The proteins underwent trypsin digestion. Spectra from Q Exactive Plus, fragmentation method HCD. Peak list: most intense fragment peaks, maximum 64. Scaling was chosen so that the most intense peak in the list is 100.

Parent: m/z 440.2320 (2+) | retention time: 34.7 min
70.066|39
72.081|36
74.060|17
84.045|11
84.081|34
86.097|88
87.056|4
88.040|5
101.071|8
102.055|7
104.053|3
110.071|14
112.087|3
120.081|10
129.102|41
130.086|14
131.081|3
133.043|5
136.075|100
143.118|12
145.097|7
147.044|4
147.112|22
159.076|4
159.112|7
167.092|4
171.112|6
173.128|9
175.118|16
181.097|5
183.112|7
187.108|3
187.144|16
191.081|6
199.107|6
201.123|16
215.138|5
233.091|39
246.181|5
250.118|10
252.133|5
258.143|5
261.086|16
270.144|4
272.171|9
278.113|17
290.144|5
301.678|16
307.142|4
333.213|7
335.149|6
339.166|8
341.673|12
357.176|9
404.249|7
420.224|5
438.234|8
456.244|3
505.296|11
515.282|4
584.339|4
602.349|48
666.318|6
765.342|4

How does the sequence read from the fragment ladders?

The precursor is at m/z 440.2320, its charge is 2+, and its neutral mass is 878.449 Da.

The y ions, taken from the C-terminus, build up from water plus a proton (19.018):
y1 147.112: +128.094 = K
y2 246.181: +99.069 = V
y3 333.213: +87.032 = S
y4 404.249: +71.036 = A
y5 505.296: +101.047 = T
y6 602.349: +97.053 = P
From the last y ion up to MH+: 277.11 = a gap (could be N + Y, in either order)

Combined: (277.11 Da)PTASVK. These steps give only the mass of each gap.

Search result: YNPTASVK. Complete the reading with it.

Gap 277.11 -> YN (277.106)
Total: 878.450 Da calculated, 878.449 Da from the precursor.

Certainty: very strong
Labelled peaks: 147.112 [y1 +K], 246.181 [y2 +V], 333.213 [y3 +S], 404.249 [y4 +A], 505.296 [y5 +T], 602.349 [y6 +P], 301.678 [y6^2], 278.113 [b2 +YN], 129.102 [y1-H2O], 130.086 [y1-NH3], 584.339 [y6-H2O], 261.086 [b2-NH3], 250.118 [a2], 131.081 [internal-AS-CO], 159.076 [internal-AS], 159.112 [internal-SV-CO], 171.112 [internal-PT-CO], 181.097 [internal-PT-H2O], 187.108 [internal-SV], 199.107 [internal-PT], 252.133 [internal-PTA-H2O], 258.143 [internal-ASV], 270.144 [internal-PTA], 357.176 [internal-PTAS], 456.244 [internal-PTASV], 70.066 [P immonium], 72.081 [V immonium], 74.060 [T immonium], 84.081 [K-NH3 immonium], 87.056 [N immonium], 136.075 [Y immonium]